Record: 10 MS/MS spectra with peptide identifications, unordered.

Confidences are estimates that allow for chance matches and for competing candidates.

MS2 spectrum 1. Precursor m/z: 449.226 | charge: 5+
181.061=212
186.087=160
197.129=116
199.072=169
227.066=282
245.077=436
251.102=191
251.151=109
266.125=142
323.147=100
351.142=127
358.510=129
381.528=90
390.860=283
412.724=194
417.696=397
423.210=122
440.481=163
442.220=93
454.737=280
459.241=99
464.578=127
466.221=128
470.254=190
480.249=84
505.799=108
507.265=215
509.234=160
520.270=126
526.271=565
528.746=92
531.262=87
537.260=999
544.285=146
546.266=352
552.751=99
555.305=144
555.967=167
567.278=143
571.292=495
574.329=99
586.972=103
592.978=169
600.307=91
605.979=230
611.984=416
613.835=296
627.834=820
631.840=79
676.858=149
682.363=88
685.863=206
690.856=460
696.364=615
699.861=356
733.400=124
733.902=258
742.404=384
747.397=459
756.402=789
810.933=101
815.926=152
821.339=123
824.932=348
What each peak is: b8-H2O++ = 537.260 | b12++ = 756.402 | b11-H2O++ = 690.856 | b12-H2O++ = 747.397 | y2-NH3 = 245.077 | b15+++ = 611.984 | b11++ = 699.861 | b8++ = 546.266 | b13++ = 824.932 | b14+++ = 592.978 | b13-H2O++ = 815.926 | internal HQG = 323.147
ID: EKEDRRYNPPIIHQGFQD - 0.90
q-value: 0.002; Protein: C-C motif chemokine 6 (Ccl6, P27784); Taxon: Mus musculus

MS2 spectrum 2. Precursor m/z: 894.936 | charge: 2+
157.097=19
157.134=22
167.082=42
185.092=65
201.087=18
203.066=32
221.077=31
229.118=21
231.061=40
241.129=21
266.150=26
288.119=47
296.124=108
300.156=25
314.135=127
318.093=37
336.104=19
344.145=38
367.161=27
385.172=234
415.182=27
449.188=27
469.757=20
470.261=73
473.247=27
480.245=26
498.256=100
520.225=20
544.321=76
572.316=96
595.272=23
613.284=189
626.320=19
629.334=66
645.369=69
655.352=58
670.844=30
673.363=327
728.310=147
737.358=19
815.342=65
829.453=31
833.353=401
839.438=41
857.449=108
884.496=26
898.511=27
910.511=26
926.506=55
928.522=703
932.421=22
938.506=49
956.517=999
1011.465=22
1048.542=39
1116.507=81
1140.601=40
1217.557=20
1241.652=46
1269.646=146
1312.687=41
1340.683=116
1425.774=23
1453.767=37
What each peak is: b9 = 956.517 | a9 = 928.522 | y8 = 833.353 | b6 = 673.363 | internal PSEA = 385.172 | internal PSEALD = 613.284 | b12 = 1269.646 | internal PSE = 314.135 | b13 = 1340.683 | internal PSE-H2O = 296.124 | b8 = 857.449 | internal PSEAL = 498.256 | b5 = 572.316 | y11 = 1116.507 | a5 = 544.321 | a6 = 645.369 | y8-H2O = 815.342 | internal PS = 185.092 | b6-H2O = 655.352 | b9-H2O = 938.506 | internal SEA = 288.119 | a12 = 1241.652 | internal PS-H2O = 167.082 | b8-H2O = 839.438 | a13 = 1312.687 | internal DD = 231.061 | b11 = 1140.601 | internal LDD = 344.145 | b14 = 1453.767 | y3-H2O = 318.093 | y2-H2O = 203.066 | y2 = 221.077 | a8 = 829.453 | b13++ = 670.844 | b4 = 473.247 | y4 = 449.188 | internal ALDD = 415.182 | internal ALD = 300.156 | a14 = 1425.774 | y9 = 932.421 | internal LD = 229.118 | b2-NH3 = 241.129 | b9-H2O++ = 469.757 | y5 = 520.225 | y12 = 1217.557 | internal PS-CO = 157.097 | y3 = 336.104 | b12-H2O++ = 626.320 | internal EA = 201.087
ID: TRSQVTPSVPSEALDDS - 0.99
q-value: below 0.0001

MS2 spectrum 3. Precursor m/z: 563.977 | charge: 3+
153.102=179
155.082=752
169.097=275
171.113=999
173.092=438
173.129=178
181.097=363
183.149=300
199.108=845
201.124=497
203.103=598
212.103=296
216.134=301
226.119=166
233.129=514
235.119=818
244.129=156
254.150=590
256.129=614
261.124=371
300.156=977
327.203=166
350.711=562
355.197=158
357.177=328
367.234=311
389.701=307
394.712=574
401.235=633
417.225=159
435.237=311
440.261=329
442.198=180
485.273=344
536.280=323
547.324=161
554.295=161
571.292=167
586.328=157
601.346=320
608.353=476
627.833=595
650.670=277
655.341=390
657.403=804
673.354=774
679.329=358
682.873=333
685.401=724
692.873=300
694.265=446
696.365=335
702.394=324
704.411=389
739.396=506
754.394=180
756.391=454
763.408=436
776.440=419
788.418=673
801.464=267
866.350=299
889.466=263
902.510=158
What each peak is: a2 = 171.113 | internal TPT = 300.156 | b2 = 199.108 | y7-H2O = 673.354 | y8 = 788.418 | b8++ = 401.235 | b3 = 256.129 | internal PGV = 254.150 | y8++ = 394.712 | b2-H2O = 181.097 | internal PTASK = 485.273 | internal PTAS = 357.177 | b7 = 702.394 | internal PGVLPH = 601.346 | internal PHVT = 435.237 | internal PGVL = 367.234 | b8 = 801.464 | y9 = 889.466 | a4 = 327.203 | y11-H2O++ = 554.295 | b6-H2O = 547.324 | b4 = 355.197 | b9 = 902.510 | b12++ = 586.328
ID: TPGVLPHVTPTASKSTP - 0.90
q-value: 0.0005; Protein: Porimin (Tmem123, Q91Z22); Taxon: Mus musculus

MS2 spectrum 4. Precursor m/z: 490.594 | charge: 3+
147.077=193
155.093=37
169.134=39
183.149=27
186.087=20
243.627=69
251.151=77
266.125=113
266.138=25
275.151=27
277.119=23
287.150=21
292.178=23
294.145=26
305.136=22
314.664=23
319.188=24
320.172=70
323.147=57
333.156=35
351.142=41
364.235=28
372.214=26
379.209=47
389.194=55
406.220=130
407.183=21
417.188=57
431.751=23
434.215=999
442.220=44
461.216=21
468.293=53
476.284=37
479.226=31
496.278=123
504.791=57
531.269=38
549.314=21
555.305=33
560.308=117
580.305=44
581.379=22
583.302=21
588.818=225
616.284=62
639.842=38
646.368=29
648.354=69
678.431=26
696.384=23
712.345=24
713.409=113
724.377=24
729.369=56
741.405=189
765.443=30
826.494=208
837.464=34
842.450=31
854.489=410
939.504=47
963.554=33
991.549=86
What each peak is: b3 = 434.215 | b7 = 854.489 | b10++ = 588.818 | a7 = 826.494 | y1 = 147.077 | b6 = 741.405 | a3 = 406.220 | b8++ = 496.278 | b9++ = 560.308 | internal HQ = 266.125 | a6 = 713.409 | b8 = 991.549 | internal IH = 251.151 | b2 = 320.172 | y5 = 616.284 | internal HQG = 323.147 | b3-NH3 = 417.188 | y6 = 729.369 | internal IHQ = 379.209 | y8 = 939.504 | b10-NH3++ = 580.305 | b4 = 531.269 | y3-H2O = 333.156 | b7-NH3 = 837.464 | a8 = 963.554 | y4 = 479.226 | y7 = 842.450 | internal PIIHQG = 646.368 | internal IIH = 364.235 | y2 = 294.145 | b4++ = 266.138 | y6-NH3 = 712.345 | b6-NH3 = 724.377 | a2 = 292.178 | y2-NH3 = 277.119 | b5++ = 314.664 | y4-H2O = 461.216 | internal QG = 186.087
ID: RYNPPIIHQGFQ - 0.99
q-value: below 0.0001; Protein: C-C motif chemokine 6 (Ccl6, P27784); Taxon: Mus musculus

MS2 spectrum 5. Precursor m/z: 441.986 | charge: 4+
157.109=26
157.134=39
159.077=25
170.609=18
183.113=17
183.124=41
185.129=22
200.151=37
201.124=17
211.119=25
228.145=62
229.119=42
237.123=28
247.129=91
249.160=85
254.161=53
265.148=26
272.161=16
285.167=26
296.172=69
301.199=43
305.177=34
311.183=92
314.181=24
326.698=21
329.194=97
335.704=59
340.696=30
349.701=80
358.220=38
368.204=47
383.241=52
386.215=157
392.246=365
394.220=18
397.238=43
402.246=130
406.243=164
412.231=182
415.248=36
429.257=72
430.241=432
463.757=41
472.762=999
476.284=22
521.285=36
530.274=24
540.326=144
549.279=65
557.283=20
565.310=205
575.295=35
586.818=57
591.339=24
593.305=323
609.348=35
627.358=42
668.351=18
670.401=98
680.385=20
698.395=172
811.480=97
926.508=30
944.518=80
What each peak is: y9++ = 472.762 | b4 = 430.241 | b5 = 593.305 | a5 = 565.310 | b4-H2O = 412.231 | internal PRTGK = 540.326 | a4 = 402.246 | b3 = 329.194 | b3-H2O = 311.183 | y2 = 247.129 | y9 = 944.518 | b2 = 228.145 | y11++ = 586.818 | internal PR = 254.161 | a3 = 301.199 | y2-H2O = 229.119 | internal PRTGKS = 627.358 | y9-H2O++ = 463.757 | internal AL-CO = 157.134 | a2 = 200.151 | b5-H2O = 575.295 | y9-H2O = 926.508 | b2-NH3 = 211.119 | internal TG = 159.077 | y10++ = 530.274 | internal AL = 185.129 | y12++ = 668.351 | internal SAL = 272.161
ID: RATTYIDPRTGKSALD - 0.90
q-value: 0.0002; Protein: E3 ubiquitin-protein ligase Itchy (Itch, Q8C863); Taxon: Mus musculus

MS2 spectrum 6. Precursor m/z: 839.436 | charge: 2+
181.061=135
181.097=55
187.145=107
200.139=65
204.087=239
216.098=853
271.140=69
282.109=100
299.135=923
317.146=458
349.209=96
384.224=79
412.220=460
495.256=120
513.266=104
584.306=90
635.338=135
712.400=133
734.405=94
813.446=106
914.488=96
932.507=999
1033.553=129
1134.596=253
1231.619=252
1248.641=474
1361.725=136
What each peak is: y9 = 932.507 | b3-H2O = 299.135 | b2 = 216.098 | y12 = 1248.641 | b4-H2O = 412.220 | b3 = 317.146 | y11 = 1134.596 | y12-NH3 = 1231.619 | y13 = 1361.725 | y6 = 635.338 | y10 = 1033.553 | internal PTVNT = 513.266 | y9-H2O = 914.488 | y3 = 349.209 | y7 = 734.405 | internal PTVNTA = 584.306 | internal AK = 200.139
ID: SQTINTTPTVNTAKTT - 0.99
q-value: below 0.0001; Protein: Placenta-expressed transcript 1 protein (Plet1, Q8VEN2); Taxon: Mus musculus

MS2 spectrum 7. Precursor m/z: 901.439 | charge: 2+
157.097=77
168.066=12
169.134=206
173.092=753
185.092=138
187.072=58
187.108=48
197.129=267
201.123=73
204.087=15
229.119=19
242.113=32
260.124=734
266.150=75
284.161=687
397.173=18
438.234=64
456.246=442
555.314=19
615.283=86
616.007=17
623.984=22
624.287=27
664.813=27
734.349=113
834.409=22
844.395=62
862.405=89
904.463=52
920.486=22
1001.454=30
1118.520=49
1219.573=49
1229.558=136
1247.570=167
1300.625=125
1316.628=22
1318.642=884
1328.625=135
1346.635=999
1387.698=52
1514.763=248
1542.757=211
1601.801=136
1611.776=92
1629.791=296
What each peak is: b13 = 1346.635 | a13 = 1318.642 | y2 = 173.092 | y3 = 260.124 | internal SVP = 284.161 | y5 = 456.246 | b16 = 1629.791 | internal VP = 197.129 | a15 = 1514.763 | b15 = 1542.757 | internal VP-CO = 169.134 | b12 = 1247.570 | internal PS = 185.092 | a16 = 1601.801 | b12-H2O = 1229.558 | b13-H2O = 1328.625 | b6 = 734.349 | b16-H2O = 1611.776 | b7 = 862.405 | b12-H2O++ = 615.283 | internal VG = 157.097 | internal SVP-H2O = 266.150 | a2 = 201.123 | y5-H2O = 438.234 | b7-H2O = 844.395 | internal GE = 187.072 | y14 = 1387.698 | a12 = 1219.573 | internal SV = 187.108 | y3-H2O = 242.113 | b13-H2O++ = 664.813 | b12++ = 624.287 | a7 = 834.409 | b2 = 229.119 | y6 = 555.314 | b4-H2O = 397.173
ID: EVGEYRQPSGGSVPVSPG - 0.90
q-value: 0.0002

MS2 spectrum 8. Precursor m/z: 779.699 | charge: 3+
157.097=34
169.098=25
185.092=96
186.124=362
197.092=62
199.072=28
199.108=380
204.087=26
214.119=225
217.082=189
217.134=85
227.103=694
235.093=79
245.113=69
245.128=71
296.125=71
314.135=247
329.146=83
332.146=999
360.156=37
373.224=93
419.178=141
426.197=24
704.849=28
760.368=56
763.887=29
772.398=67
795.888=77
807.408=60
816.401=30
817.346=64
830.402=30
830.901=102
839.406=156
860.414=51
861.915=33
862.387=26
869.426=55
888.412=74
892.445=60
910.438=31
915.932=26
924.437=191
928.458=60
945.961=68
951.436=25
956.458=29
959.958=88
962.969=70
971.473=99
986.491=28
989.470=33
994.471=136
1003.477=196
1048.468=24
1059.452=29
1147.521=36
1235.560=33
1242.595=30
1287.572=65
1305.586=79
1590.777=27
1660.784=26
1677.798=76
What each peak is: y3 = 332.146 | internal PE = 227.103 | internal PE-CO = 199.108 | a2 = 186.124 | y3-H2O = 314.135 | b2 = 214.119 | b19++ = 1003.477 | b17++ = 924.437 | y2-H2O = 217.082 | y4 = 419.178 | b19-H2O++ = 994.471 | internal SP = 185.092 | internal PFK = 373.224 | b18++ = 959.958 | internal PF-CO = 217.134 | b3 = 329.146 | y2 = 235.093 | internal PF = 245.128 | b7 = 772.398 | b2-NH3 = 197.092 | b16++ = 860.414 | internal DPF = 360.156 | internal SP-CO = 157.097 | b9 = 986.491 | b17-NH3++ = 915.932 | b18-NH3++ = 951.436 | b4 = 426.197
ID: NVDPFKAVDTNRASM[Oxidation]GQASPES - 0.90
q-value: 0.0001; Protein: Plexin domain-containing protein 2 (Plxdc2, Q9DC11); Taxon: Mus musculus

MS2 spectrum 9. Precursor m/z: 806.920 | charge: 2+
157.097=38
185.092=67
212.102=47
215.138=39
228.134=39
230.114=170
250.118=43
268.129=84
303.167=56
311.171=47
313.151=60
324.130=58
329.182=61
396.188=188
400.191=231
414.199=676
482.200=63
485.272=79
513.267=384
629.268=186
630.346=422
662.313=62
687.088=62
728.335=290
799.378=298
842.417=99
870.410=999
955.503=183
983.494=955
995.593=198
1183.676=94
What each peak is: b9 = 870.410 | b10 = 983.494 | internal PSTQ = 414.199 | y6 = 630.346 | internal PSTQV = 513.267 | b8 = 799.378 | b7 = 728.335 | b8++ = 400.191 | b6 = 629.268 | a10 = 955.503 | internal TQ = 230.114 | a9 = 842.417 | internal PS = 185.092 | b5 = 482.200 | internal TQV = 329.182 | b3 = 324.130 | internal TQ-H2O = 212.102 | internal TQV-H2O = 311.171 | internal QV = 228.134 | internal PS-CO = 157.097
ID: HADASFVAAIPSTQVV - 0.90
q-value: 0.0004; Protein: Semaphorin-4A (Sema4a, Q62178); Taxon: Mus musculus

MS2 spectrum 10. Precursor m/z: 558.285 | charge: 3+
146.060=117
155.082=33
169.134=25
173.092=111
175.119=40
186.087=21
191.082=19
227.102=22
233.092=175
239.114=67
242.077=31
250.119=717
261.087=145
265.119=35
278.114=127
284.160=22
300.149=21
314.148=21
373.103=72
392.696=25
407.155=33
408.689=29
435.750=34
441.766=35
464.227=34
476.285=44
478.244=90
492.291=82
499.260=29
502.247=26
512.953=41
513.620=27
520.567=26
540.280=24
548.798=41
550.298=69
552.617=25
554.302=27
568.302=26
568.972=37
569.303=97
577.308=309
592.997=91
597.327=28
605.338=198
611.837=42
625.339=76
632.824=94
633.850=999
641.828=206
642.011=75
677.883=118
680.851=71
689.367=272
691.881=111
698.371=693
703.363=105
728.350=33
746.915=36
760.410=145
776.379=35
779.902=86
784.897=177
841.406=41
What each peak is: y11++ = 633.850 | a2 = 250.119 | y12++ = 698.371 | y12-H2O++ = 689.367 | y10++ = 605.338 | b2-NH3 = 261.087 | b2 = 278.114 | y13++ = 779.902 | y8++ = 492.291 | y11-NH3++ = 625.339 | internal TH = 239.114 | y7++ = 441.766 | internal GP = 155.082 | b3 = 407.155 | internal PE = 227.102
ID: NYEGPETHTSLRRL - 0.90
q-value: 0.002

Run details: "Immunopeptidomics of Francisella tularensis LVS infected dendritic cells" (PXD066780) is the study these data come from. Proteolytic digestion was not part of the sample preparation. Instrument for these spectra: Q Exactive.